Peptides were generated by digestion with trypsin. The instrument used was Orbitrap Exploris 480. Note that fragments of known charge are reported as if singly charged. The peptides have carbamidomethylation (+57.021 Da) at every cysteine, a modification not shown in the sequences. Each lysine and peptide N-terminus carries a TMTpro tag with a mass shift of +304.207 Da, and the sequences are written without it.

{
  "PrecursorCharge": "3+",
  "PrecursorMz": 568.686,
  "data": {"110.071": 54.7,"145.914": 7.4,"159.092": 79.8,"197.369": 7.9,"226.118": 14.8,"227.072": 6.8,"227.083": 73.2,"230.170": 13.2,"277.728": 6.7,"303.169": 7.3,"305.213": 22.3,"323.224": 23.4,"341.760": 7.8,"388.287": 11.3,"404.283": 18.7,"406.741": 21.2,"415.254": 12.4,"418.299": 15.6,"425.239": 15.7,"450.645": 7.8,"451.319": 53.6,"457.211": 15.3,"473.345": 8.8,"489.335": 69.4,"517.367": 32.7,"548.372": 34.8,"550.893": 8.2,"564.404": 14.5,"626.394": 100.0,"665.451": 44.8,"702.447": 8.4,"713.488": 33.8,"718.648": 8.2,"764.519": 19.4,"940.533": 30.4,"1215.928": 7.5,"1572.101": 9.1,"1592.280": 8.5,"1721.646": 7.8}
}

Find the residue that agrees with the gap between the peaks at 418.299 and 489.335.
Between the peaks lies a gap of 71.036, matching alanine (A), for which the residue mass is 71.037.

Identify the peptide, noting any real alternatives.
IAHWQVTLK
P(correct): 0.99

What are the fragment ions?
451.32 y1+; 564.40 y2+; 665.45 y3+; 764.52 y4+; 418.30 b1+; 489.34 b2+; 626.39 b3+; 406.74 b4++; 940.53 b5+; 110.07 imm(H); 159.09 imm(W); 305.21 cleaved tag

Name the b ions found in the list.
b1, b2, b3, b4 and b5.

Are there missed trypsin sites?
Missed sites: 0.

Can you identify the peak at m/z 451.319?
m/z 451.319 is identified as y1+, representing the last residue (K), charge 1+.